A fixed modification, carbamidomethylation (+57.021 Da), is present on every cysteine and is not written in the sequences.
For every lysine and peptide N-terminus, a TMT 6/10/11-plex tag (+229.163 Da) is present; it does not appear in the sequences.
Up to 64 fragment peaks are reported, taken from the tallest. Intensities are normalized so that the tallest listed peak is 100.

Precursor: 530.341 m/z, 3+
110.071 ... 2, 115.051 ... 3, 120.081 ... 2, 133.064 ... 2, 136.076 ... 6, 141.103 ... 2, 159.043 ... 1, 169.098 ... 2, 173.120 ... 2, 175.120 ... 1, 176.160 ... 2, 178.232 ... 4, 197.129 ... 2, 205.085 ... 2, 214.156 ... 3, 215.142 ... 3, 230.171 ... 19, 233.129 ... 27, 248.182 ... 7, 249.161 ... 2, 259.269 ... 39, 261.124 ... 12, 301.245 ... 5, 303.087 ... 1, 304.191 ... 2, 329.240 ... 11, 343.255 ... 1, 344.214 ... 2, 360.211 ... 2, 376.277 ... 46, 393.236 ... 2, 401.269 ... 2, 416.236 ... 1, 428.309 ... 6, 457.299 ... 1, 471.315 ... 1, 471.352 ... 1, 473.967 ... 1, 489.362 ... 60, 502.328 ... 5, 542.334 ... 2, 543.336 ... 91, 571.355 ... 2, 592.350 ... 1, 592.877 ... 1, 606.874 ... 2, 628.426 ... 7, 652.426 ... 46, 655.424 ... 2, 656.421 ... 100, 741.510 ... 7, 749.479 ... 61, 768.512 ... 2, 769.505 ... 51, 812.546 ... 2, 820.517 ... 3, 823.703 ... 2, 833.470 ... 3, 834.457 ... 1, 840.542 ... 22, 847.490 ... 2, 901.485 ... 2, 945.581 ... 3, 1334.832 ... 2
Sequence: VVDLLAPYIK - 0.99
Modified residues: only the fixed ones
Bond coverage: 9 of 9
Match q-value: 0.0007
Organism: Bacillus subtilis
Labelled peaks: 136.076 [Y immonium], 141.103 [int AP-CO], 169.098 [int AP], 230.171 [cleaved tag], 233.129 [int PY-CO], 261.124 [int PY], 301.245 [a1], 329.240 [b1], 376.277 [y1], 428.309 [b2], 471.352 [y2-H2O], 489.362 [y2], 543.336 [b3], 628.426 [a4], 652.426 [y3], 656.421 [b4], 741.510 [a5], 749.479 [y4], 769.505 [b5], 812.546 [a6], 820.517 [y5], 840.542 [b6]

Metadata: Sampled organism(s): Bacillus subtilis PY79. Sample conditions: strain: PY79; material: mature spores; extract: high pH reversed-phase peptide fraction; fraction: 7. Enzyme used for proteolysis: trypsin. Run on Orbitrap Fusion.